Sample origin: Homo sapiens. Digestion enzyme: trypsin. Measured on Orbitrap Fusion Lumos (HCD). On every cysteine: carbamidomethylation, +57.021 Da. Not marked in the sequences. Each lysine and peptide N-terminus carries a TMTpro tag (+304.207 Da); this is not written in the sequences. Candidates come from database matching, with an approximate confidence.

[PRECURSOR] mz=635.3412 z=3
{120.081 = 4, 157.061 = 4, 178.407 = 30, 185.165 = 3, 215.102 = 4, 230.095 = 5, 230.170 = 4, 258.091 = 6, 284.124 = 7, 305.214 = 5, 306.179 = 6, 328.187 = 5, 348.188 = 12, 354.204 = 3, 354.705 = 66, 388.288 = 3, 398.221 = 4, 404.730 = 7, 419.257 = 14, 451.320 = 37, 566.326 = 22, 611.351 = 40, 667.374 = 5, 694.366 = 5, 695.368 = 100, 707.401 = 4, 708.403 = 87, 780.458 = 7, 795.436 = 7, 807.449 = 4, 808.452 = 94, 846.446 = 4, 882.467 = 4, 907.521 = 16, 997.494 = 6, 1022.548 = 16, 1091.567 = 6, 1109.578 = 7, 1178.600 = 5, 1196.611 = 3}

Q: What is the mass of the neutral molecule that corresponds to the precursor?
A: The expression (m/z − 1.00728) × 3 evaluates to 1903.002 Da.

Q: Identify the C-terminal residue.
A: Lysine (K).

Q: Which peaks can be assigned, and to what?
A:
ion	m/z
Imm-F	120.081
internal VD	215.102
internal PC-CO	230.095
internal PC	258.091
whole tag	305.214
y2^2	306.179
internal LVD	328.187
y3^2	354.705
y4^2	398.221
b1	419.257
y1	451.320
b2	566.326
y2	611.351
a3	667.374
b3	695.368
y3	708.403
a4	780.458
y4	795.436
b4	808.452
y5	882.467
b5	907.521
y6	997.494
b6	1022.548
b7-H2O	1091.567
b7	1109.578
b8-H2O	1178.600
b8	1196.611

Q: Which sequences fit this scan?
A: NFELVDSSPCK
Match probability: 99%
Lower-ranked matches: none

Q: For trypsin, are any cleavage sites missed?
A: Zero.

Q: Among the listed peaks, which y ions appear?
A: y1, y2, y3, y4, y5 and y6.

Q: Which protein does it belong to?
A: Serine/threonine-protein kinase greatwall (MASTL, Q96GX5), residues 446 to 456.